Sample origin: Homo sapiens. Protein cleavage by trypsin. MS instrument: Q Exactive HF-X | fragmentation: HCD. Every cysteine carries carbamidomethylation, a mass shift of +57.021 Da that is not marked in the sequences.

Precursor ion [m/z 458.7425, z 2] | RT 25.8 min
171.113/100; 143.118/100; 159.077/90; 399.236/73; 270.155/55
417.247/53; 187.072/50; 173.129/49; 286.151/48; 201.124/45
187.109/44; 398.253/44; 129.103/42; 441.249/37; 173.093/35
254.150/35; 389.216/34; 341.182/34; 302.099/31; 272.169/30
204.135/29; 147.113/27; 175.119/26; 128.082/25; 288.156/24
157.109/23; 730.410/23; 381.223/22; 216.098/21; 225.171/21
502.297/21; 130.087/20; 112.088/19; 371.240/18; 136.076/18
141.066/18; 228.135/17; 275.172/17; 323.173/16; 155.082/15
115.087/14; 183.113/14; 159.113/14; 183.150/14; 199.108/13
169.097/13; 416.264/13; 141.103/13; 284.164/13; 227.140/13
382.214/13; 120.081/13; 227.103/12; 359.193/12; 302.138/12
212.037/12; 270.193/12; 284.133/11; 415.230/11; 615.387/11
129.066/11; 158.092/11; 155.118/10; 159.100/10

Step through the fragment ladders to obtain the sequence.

The precursor's neutral mass is 915.470 Da, given m/z 458.7425 and charge 2+.

y ladder, starting at 19.018 for water plus a proton, read from the C-terminus:
y1 147.113: +128.095 = K
y2 204.135: +57.022 = G
y3 275.172: +71.037 = A
y4 389.216: +114.044 = N
y5 502.297: +113.081 = L/I
y6 615.387: +113.090 = L/I
y7 730.410: +115.023 = D
Last y ion to whole peptide (MH+): 186.07 = perhaps W, or A + D, or E + G (order unknown)

Reading from the N-terminal end, the b series starts at a proton (1.007):
b 187.072: +186.065 = perhaps W, or A + D, or E + G (order unknown)
b 302.099: +115.027 = D

From these steps alone: [186.065 Da]DLLNAGK. Read L as L or I.

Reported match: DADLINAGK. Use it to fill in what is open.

DA weighs 186.064, for the gap of 186.065.
Total: 915.466 Da calculated, 915.470 Da from the precursor.

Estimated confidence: 0.99
Marked peaks: 159.077 -> a2; 187.072 -> b2; 187.109 -> y2-17; 129.103 -> y1-18; 389.216 -> y4; 302.099 -> b3; 204.135 -> y2; 147.113 -> y1; 730.410 -> y7; 502.297 -> y5; 130.087 -> y1-17; 275.172 -> y3; 615.387 -> y6